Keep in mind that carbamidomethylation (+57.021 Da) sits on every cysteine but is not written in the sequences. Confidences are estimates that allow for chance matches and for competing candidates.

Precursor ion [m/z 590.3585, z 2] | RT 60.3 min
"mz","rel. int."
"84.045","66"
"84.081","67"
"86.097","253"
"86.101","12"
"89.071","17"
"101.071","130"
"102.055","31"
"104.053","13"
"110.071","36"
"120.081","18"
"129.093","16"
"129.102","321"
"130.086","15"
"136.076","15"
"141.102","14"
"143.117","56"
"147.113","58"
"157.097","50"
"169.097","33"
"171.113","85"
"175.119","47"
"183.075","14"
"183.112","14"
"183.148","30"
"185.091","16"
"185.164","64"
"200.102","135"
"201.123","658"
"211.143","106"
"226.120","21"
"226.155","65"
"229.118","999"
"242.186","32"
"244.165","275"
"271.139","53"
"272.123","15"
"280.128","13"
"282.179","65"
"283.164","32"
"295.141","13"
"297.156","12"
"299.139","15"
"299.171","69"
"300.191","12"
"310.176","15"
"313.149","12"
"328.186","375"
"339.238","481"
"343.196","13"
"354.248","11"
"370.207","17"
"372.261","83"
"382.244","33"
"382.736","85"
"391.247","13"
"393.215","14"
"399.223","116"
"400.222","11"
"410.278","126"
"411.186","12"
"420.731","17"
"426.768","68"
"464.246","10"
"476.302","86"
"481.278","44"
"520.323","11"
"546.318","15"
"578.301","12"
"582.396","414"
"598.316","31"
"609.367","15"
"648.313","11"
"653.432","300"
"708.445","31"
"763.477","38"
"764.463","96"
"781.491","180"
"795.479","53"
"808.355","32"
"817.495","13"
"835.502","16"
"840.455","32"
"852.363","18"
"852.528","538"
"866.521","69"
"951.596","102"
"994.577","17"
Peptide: DLVAQAPLKPK
Assignment confidence: 99%
Chemical formula: C54H94N14O15
Error: +0.1 ppm
Bonds covered: 8 of 10
Source protein: Metastasis-associated protein MTA2 (Mta2, Q9R190)
Organism: Mus musculus
Neutral mass: 1178.702 Da
Order not fixed by the main ion series: D1-L2, P7-L8
Peaks accounted for: 229.12 is b2+ | 201.12 is a2+ | 852.53 is y8+ | 339.24 is internal PLK | 582.40 is y5+ | 328.19 is b3+ | 129.10 is y1-H2O+ | 653.43 is y6+ | 244.17 is y2+ | 86.10 is immonium L/I | 781.49 is y7+ | 200.10 is internal AQ | 101.07 is immonium Q | 410.28 is internal APLK | 399.22 is b4+ | 211.14 is internal PL | 951.60 is y9+ | 764.46 is y7-NH3+ | 476.30 is y9++ | 382.74 is y7-NH3++ | 171.11 is internal VA | 372.26 is y3+ | 299.17 is internal VAQ | 426.77 is y8++ | 84.08 is immonium K-NH3 | 84.05 is immonium Q-NH3 | 226.16 is y2-H2O+ | 282.18 is internal APL | 147.11 is y1+ | 143.12 is internal VA-CO | 271.14 is internal AQA | 169.10 is internal AP | 242.19 is internal LK | 598.32 is b6+ | 183.15 is internal PL-CO | 370.21 is internal VAQA | 835.50 is y8-NH3+ | 130.09 is y1-NH3+ | 310.18 is b3-H2O+ | 141.10 is internal AP-CO | 391.25 is y7++ | 297.16 is internal QAP | 300.19 is a3+ | 354.25 is y3-H2O+

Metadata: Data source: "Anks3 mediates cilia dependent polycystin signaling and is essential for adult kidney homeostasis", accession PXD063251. The origin of the sample is Mus musculus. Experimental condition: strain: Pkd1 flox/flox; Pax8rtTA; TetOCre; material: primary kidney cell culture; extract: anti-Anks3 immunoprecipitate, 75 kDa gel band. Digestion was done with trypsin. Recorded on Q Exactive Plus.